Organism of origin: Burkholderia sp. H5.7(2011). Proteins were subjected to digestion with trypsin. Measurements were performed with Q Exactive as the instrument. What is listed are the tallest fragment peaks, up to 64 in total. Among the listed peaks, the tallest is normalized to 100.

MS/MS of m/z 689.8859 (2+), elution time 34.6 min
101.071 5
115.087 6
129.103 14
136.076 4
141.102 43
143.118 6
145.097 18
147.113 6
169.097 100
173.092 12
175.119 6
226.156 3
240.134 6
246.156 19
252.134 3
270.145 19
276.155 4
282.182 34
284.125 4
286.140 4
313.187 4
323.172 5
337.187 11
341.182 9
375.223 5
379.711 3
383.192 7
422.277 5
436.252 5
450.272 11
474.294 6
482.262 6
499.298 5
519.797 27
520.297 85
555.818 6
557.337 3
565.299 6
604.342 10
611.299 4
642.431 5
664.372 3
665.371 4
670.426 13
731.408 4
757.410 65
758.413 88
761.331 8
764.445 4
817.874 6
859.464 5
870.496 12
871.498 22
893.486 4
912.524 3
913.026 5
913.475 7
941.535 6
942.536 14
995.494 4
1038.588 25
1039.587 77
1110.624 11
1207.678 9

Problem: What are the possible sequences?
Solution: TAPAPALPADVVEK
Assignment confidence: firm

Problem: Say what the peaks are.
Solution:
| m/z | ion |
|---|---|
| 757.410 | y7 |
| 282.182 | int PAL |
| 519.797 | y10^2+ |
| 1038.588 | y10 |
| 270.145 | b3 |
| 145.097 | a2 |
| 129.103 | y1-H2O |
| 173.092 | b2 |
| 870.496 | y8 |
| 450.272 | int PAPAL |
| 337.187 | int APAP |
| 604.342 | b7-H2O |
| 341.182 | b4 |
| 383.192 | int PADV |
| 482.262 | int PADVV |
| 941.535 | y9 |
| 240.134 | int APA |
| 474.294 | y4 |
| 565.299 | int PALPAD |
| 147.113 | y1 |
| 323.172 | b4-H2O |
| 375.223 | y3 |
| 284.125 | int PAD |
| 276.155 | y2 |
| 313.187 | a4 |
| 286.140 | int ADV |
| 252.134 | b3-H2O |

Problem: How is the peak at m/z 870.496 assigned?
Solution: Identity of m/z 870.496: y8 - the last 8 residues (LPADVVEK), charge 1+.